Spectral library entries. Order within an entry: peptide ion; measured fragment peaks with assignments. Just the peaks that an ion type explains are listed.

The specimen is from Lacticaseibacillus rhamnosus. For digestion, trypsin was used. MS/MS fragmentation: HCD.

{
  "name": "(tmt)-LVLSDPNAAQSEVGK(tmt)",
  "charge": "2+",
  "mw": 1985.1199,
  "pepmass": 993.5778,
  "peaks": [[230.170, 31, "cleaved tag"], [343.254, 36, "b1"], [376.277, 13, "y1"], [433.299, 17, "y2"], [442.324, 22, "b2"], [532.369, 18, "y3"], [555.411, 21, "b3"], [642.442, 13, "b4"], [748.439, 9, "y5"], [757.465, 100, "b5"], [947.550, 9, "y7"], [985.061, 21, "parent-NH3(2+)"], [1110.640, 10, "b9"], [1229.666, 67, "y10"], [1431.740, 15, "y12"]]
}
Certainty: probable

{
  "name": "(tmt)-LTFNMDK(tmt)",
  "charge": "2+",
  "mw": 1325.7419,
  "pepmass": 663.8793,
  "peaks": [[230.170, 100, "cleaved tag"], [315.260, 23, "a1"], [343.254, 37, "b1"], [376.276, 64, "y1"], [426.291, 5, "b2-H2O"], [444.302, 21, "b2"], [491.303, 11, "y2"], [591.372, 12, "b3"], [622.344, 8, "y3"], [654.873, 9, "parent-H2O(2+)"], [655.369, 18, "parent-NH3(2+)"], [705.413, 14, "b4"], [736.385, 15, "y4"], [836.457, 6, "b5"], [883.454, 16, "y5"], [951.481, 36, "b6"], [984.503, 45, "y6"]]
}
Certainty: secure

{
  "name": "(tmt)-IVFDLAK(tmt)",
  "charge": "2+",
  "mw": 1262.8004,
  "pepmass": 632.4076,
  "peaks": [[230.170, 100, "cleaved tag"], [315.260, 37, "a1"], [343.254, 76, "b1"], [362.171, 4, "internal-VFD"], [376.276, 30, "y1"], [414.328, 10, "a2"], [442.323, 55, "b2"], [447.313, 28, "y2"], [560.397, 63, "y3"], [589.391, 18, "b3"], [623.403, 6, "parent-H2O(2+)"], [675.425, 26, "y4"], [704.419, 63, "b4"], [817.503, 18, "b5"], [822.493, 57, "y5"], [888.539, 16, "b6"], [921.561, 67, "y6"]]
}
Certainty: secure